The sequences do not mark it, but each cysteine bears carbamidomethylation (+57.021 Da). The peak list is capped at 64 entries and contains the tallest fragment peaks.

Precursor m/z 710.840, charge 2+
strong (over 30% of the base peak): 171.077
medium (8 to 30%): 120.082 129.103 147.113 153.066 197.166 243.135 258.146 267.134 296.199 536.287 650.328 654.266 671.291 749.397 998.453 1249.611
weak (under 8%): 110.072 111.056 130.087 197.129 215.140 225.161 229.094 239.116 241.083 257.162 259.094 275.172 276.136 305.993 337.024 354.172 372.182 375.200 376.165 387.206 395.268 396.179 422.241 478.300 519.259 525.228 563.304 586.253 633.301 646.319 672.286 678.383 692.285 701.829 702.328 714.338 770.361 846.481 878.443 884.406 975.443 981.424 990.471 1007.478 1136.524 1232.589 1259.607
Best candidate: [Acetyl]-ELEEEVNNFQK
Est. probability: 90%
Modified residues: acetylation on the N-terminus; Molecular formula: C61H93N15O24; From protein: Septin-11 (SEPTIN11, Q9NVA2); Position in protein: 387-397
Ions assigned:
147.113	y1+
275.172	y2+
422.241	y3+
536.287	y4+
650.328	y5+
749.397	y6+
375.200	y6++
878.443	y7+
1007.478	y8+
1136.524	y9+
1249.611	y10+
129.103	y1-H2O+
130.087	y1-NH3+
257.162	y2-H2O+
258.146	y2-NH3+
519.259	y4-NH3+
633.301	y5-NH3+
1232.589	y10-NH3+
267.134	b2-H2O+
396.179	b3-H2O+
525.228	b4-H2O+
654.266	b5-H2O+
981.424	b8-H2O+
701.829	prec-H2O++
702.328	prec-NH3++
376.165	internal NNF
120.082	F immonium

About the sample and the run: The sample under study is from Homo sapiens. Proteolysis: trypsin. The fragmentation method was HCD.